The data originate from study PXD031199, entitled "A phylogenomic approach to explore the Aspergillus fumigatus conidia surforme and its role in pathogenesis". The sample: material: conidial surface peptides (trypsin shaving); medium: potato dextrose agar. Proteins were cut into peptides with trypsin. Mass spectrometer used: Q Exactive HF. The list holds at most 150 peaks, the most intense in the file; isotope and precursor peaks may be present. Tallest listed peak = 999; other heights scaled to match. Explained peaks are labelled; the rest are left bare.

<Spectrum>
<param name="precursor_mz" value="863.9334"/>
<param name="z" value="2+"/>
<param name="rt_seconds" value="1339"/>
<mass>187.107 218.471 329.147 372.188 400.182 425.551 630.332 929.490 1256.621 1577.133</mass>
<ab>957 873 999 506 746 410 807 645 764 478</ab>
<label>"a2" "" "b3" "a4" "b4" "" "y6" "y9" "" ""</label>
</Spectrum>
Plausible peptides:
1) DVNAAGNGVGNKGNANVR (0.90)
PTMs: none | Molecular formula: C68H115N27O26 | Precursor mass error: +0.9 ppm | Bonds covered: 4 of 17 | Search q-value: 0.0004 | Measured neutral mass: 1725.852 Da | Residues the ladder does not order: D1-N3, A5-V9, G10-K12, G13-R18